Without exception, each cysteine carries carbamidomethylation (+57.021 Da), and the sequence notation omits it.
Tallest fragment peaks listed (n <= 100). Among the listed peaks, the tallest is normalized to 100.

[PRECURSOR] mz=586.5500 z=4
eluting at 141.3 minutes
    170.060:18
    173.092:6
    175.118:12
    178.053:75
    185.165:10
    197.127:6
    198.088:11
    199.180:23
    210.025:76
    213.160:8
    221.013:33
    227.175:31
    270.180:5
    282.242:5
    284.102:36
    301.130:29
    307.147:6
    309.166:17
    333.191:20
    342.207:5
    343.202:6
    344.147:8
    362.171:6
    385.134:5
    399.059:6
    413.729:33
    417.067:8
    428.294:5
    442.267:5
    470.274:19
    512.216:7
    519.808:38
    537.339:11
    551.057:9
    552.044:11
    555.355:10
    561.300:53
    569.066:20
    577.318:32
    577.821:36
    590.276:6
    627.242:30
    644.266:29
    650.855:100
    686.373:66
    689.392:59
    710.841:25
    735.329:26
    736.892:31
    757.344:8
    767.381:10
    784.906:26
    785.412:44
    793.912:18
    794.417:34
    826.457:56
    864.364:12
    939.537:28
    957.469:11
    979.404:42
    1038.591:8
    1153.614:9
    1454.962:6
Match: WNIDDINTAFDVLHKGESLR
Match confidence: 0.99
Calculated monoisotopic mass: 2342.1655 Da | Matched intensity: 61% | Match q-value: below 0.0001 | Protein's organism: Caenorhabditis elegans | Neutral mass: 2342.171 Da | Order not fixed by the main ion series: W1-N2, I3-D5, G16-L19
Marked peaks: 175.118 = y1, 561.300 = y5, 689.392 = y6, 826.457 = y7, 413.729 = y7++, 939.537 = y8, 470.274 = y8++, 1038.591 = y9, 519.808 = y9++, 1153.614 = y10, 577.318 = y10++, 650.855 = y11++, 686.373 = y12++, 736.892 = y13++, 793.912 = y14++, 301.130 = b2, 644.266 = b5, 757.344 = b6, 784.906 = y14-H2O++, 785.412 = y14-NH3++, 284.102 = b2-NH3, 512.216 = b4-NH3, 627.242 = b5-NH3, 173.092 = internal-TA, 185.165 = internal-VL-CO, 213.160 = internal-VL, 344.147 = internal-IDD, 362.171 = internal-FDV, 577.821 = y10++ 13C, 794.417 = y14++ 13C

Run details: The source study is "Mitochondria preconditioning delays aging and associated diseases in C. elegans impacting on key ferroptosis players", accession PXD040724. The sample under study is from Caenorhabditis elegans. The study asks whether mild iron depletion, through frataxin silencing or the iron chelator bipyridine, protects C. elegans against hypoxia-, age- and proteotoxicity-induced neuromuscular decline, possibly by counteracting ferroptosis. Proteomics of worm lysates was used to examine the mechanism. Sample details: material: whole worms; extract: tryptic digest of worm lysate. Enzyme used for proteolysis: trypsin. The experiment used Q Exactive as its mass spectrometer.